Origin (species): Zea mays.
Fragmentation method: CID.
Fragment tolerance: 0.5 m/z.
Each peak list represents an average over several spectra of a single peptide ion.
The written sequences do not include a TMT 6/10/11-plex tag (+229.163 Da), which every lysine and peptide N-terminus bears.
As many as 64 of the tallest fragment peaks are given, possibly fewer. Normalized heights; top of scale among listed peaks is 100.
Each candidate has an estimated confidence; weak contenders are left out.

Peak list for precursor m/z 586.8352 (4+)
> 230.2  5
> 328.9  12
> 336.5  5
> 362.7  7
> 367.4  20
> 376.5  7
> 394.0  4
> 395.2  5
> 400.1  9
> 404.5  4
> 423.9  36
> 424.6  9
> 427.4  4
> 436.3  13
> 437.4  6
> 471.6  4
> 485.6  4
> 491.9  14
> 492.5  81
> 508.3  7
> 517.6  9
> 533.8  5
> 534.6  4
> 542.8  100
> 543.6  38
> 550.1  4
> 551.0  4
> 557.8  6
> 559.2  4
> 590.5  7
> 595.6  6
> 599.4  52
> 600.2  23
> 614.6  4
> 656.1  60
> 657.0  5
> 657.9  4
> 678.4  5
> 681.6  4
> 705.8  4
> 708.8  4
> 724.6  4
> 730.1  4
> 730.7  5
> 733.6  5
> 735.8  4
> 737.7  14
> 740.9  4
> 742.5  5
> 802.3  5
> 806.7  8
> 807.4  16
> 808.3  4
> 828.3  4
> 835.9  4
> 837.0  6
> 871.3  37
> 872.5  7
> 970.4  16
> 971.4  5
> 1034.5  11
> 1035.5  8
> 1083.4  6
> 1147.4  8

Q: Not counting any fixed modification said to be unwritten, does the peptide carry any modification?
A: Yep: oxidation on M4.

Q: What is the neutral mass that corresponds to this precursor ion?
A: Result 2343.312 Da; calc: (m/z − 1.00728) × 4.

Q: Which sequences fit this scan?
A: {"DYSM[Oxidation]EYILTHLKK": "high"}

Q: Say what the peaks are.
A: 367.4 is y2²⁺ | 400.1 is y6³⁺ | 423.9 is y3²⁺ | 436.3 is b5²⁺ | 492.5 is y4²⁺ | 508.3 is b2 | 517.6 is b6²⁺ | 542.8 is y5²⁺ | 599.4 is y6²⁺ | 656.1 is y7²⁺ | 733.6 is y2 | 737.7 is y8²⁺ | 806.7 is b11²⁺ | 871.3 is b5 | 872.5 is b5 isotope | 1034.5 is b6 | 1035.5 is b6 isotope | 1147.4 is b7

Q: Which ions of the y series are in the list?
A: y2, y3, y4, y5, y6, y7 and y8.